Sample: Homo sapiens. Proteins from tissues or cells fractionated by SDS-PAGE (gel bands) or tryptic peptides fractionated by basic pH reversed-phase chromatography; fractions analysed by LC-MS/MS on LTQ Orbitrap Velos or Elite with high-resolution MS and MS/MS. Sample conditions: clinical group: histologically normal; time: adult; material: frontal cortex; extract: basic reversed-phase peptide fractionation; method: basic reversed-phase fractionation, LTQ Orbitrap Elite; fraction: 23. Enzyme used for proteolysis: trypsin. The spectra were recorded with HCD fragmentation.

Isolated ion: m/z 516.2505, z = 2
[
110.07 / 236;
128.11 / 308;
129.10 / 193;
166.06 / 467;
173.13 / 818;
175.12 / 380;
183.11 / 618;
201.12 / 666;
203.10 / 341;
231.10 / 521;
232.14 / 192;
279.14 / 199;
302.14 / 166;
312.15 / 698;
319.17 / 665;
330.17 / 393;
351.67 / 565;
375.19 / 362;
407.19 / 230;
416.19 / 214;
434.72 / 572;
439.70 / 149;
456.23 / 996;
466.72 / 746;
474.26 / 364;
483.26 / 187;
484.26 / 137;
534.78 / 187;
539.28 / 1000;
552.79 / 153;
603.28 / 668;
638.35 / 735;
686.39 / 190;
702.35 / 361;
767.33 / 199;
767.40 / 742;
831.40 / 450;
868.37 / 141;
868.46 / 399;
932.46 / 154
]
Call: VTEVM[Oxidation]HSGR
ID confidence: high
Modified residues: oxidation on M5
Theoretical neutral mass: 1030.4866 Da
Bonds covered: 8 of 8
Protein: Dedicator of cytokinesis protein 9 (DOCK9, Q9BZ29)
Protein positions: 1768-1776
Organism: Homo sapiens
Neutral mass: 1030.486 Da
Assigned peaks:
mz,ion
110.07,imm H
173.13,a2
175.12,y1
183.11,b2-H2O
201.12,b2
203.10,int. TE-CO
231.10,int. TE
232.14,y2
302.14,y5^2
312.15,b3-H2O
319.17,y3
330.17,b3
351.67,y6^2
407.19,y7-H2O^2
416.19,y7^2
434.72,y8-CH4SO^2
456.23,y4
466.72,y8^2